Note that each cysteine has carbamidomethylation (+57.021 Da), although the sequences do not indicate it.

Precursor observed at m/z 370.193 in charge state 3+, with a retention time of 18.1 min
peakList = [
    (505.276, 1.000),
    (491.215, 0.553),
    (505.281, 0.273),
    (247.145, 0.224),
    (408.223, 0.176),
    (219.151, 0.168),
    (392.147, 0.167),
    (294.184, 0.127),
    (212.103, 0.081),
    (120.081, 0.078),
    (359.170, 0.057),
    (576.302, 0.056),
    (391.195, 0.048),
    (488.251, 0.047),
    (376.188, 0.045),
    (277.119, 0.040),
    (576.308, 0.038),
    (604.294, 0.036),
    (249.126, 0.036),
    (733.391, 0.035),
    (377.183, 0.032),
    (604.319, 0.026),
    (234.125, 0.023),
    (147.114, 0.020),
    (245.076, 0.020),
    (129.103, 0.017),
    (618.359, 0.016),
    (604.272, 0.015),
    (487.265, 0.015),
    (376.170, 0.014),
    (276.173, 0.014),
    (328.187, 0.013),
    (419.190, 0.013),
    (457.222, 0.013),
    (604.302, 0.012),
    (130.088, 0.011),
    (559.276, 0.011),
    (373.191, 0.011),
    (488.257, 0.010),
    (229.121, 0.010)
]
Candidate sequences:
1. VFEDLPNFK (prob. 99%)
Mods: none
Elemental formula: C53H77N11O15
Theoretical neutral mass: 1107.5601 Da
Intensity explained: 85%
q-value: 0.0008
Measured neutral mass: 1107.557 Da
Annotation: y1 +K 147.11, y2 +F 294.18, y3 +N 408.22, y4 +P 505.28, y5 +L 618.36, y6 +D 733.39, b2 +VF 247.15, b3 +E 376.19, b4 +D 491.22, b5 +L 604.30, y1-H2O 129.10, y1-NH3 130.09, y2-H2O 276.17, y3-NH3 391.20, y4-H2O 487.27, y4-NH3 488.25, a2 219.15, a5 576.31, internal-PN 212.10, internal-DL 229.12, internal-ED 245.08, internal-FE-CO 249.13, internal-FE 277.12, internal-PNF 359.17, internal-FED 392.15, imm(F) 120.08

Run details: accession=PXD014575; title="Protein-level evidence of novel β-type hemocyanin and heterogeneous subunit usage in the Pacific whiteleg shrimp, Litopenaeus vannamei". The specimen is from Penaeus vannamei. Conditions of this sample: material: hemolymph. Proteins were digested with trypsin. Analysis was carried out on TripleTOF 5600.